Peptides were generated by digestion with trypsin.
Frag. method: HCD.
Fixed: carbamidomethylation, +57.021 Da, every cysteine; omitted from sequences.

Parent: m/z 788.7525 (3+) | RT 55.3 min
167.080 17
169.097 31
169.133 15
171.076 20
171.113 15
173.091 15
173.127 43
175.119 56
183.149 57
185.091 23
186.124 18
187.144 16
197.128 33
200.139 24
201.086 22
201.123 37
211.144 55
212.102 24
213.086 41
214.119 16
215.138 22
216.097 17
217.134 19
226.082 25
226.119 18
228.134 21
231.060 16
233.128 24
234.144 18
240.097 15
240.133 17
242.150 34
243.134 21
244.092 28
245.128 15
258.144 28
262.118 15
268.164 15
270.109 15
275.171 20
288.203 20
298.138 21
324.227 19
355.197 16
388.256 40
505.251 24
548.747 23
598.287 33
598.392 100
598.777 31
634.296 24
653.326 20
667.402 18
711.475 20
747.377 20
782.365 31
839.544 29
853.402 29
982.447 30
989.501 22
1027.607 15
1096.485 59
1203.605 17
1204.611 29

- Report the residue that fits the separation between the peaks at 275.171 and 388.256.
  Spacing 113.085 -> leucine or isoleucine (L/I), residue mass 113.084.

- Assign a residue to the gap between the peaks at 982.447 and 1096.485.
  Spacing 114.038 -> asparagine (N), residue mass 114.043.

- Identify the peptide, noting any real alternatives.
  * VPAEQQEAENVAASTGALPILQK	0.99

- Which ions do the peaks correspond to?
  a2: 169.133
b2: 197.128
VAA internal: 242.150
y2-NH3: 258.144
b3: 268.164
y2: 275.171
PAE internal: 298.138
LPI internal: 324.227
y3: 388.256
y5: 598.392
b6: 653.326
y6: 711.475
b7: 782.365
b8: 853.402
b9: 982.447
y10: 1027.607
b10: 1096.485

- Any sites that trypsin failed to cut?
  The peptide contains none.

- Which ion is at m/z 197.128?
  The annotation at m/z 197.128 is b2, which stands for the first 2 residues (VP), charge 1+.